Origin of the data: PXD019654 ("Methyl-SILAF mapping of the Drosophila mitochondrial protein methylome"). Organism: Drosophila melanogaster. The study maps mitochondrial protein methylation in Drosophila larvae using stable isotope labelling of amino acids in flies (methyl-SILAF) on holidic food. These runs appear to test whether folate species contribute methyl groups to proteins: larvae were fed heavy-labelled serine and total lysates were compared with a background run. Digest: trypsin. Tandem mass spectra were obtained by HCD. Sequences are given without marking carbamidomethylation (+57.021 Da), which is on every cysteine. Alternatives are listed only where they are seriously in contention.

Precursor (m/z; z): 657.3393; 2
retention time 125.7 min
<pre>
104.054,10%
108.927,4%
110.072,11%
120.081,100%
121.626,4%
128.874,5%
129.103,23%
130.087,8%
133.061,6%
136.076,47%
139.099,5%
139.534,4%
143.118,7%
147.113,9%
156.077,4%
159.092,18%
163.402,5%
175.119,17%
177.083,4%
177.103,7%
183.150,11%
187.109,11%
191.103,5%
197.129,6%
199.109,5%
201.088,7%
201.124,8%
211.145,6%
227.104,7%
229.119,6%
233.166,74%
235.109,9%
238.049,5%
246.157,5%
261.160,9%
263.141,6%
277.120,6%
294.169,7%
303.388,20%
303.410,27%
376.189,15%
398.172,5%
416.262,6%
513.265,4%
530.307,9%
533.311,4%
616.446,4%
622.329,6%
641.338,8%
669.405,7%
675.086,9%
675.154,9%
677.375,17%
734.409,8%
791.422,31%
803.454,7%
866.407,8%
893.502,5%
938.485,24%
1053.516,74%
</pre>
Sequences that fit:
1. FIDFNFNGIAR	0.99
Mods: none
Molecular formula: C62H88N16O16
Matched intensity: 50%
From protein: beta-N-acetylhexosaminidase (Hexo1, Q0E8H9)
Protein positions: 90-100
Taxon: Drosophila melanogaster
Order taken from the database: F1-I2, G8-I9
Assignments: 175.119 = y1+, 246.157 = y2+, 416.262 = y4+, 530.307 = y5+, 677.375 = y6+, 791.422 = y7+, 938.485 = y8+, 1053.516 = y9+, 261.160 = b2+, 376.189 = b3+, 233.166 = a2+, 201.124 = int(ID-CO), 229.119 = int(ID), 120.081 = imm F